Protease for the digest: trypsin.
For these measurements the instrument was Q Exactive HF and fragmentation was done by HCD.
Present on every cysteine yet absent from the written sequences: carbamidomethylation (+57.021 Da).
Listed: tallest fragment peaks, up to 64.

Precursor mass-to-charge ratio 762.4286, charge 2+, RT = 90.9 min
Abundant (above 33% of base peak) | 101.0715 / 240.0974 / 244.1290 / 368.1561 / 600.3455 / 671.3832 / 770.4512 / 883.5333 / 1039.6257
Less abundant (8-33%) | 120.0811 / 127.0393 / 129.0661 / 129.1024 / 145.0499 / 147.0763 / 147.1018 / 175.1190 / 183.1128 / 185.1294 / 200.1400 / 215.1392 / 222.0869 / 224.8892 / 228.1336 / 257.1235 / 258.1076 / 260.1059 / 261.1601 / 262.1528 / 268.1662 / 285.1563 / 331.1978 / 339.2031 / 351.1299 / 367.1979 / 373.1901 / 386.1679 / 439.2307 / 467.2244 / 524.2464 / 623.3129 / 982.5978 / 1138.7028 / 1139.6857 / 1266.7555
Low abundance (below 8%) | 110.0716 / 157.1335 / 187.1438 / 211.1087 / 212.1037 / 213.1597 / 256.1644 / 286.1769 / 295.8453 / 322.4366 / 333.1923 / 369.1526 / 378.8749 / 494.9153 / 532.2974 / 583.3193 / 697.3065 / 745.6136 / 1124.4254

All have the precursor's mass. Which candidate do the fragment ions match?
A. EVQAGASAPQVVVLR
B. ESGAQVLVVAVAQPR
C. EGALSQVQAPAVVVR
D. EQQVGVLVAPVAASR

EQQVGVLVAPVAASR (D). Tally of matched b and y ions: 2 for A, 1 for B, 3 for C and 13 for D.

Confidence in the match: 0.90
Labelled peaks: 101.0715 -> immonium Q, 175.1190 -> y1, 200.1400 -> int(QV-CO), 213.1597 -> int(VL), 228.1336 -> int(QV), 240.0974 -> b2-H2O, 256.1644 -> int(VGV), 257.1235 -> int(QQ), 258.1076 -> b2, 262.1528 -> y2, 268.1662 -> int(VAP), 285.1563 -> int(QVG), 333.1923 -> y3, 339.2031 -> int(APVA), 368.1561 -> b3-H2O, 386.1679 -> b3, 467.2244 -> b4-H2O, 524.2464 -> b5-H2O, 583.3193 -> y6-NH3, 600.3455 -> y6, 623.3129 -> b6-H2O, 671.3832 -> y7, 770.4512 -> y8, 883.5333 -> y9, 982.5978 -> y10, 1039.6257 -> y11, 1138.7028 -> y12, 1266.7555 -> y13